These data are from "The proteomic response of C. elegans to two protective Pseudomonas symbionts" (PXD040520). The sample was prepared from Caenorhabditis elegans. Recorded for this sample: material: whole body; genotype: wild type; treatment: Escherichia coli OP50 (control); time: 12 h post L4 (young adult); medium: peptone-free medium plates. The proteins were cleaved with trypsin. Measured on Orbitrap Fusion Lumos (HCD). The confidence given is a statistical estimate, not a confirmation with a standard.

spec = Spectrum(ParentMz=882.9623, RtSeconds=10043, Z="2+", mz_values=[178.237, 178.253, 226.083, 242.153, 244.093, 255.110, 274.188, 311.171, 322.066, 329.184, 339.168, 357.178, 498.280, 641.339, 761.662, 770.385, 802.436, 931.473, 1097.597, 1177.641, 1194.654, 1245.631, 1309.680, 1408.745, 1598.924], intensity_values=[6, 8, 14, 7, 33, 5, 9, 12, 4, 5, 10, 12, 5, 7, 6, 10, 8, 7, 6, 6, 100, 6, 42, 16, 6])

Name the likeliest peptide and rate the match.
  ENIVDPTLIEAFFTR 0.99

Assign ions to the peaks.
226.08 b2-H2O+, 244.09 b2+, 329.18 a3+, 339.17 b3-H2O+, 357.18 b3+, 641.34 y5+, 770.39 y6+, 1097.60 y9+, 1194.65 y10+, 1309.68 y11+, 1408.75 y12+

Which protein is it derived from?
Chromo domain-containing protein cec-1 (cec-1, P34618), residues 43 to 57.

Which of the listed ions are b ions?
b2 and b3.

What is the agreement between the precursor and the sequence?
Theory gives m/z 882.9620; the error is then +0.4 ppm.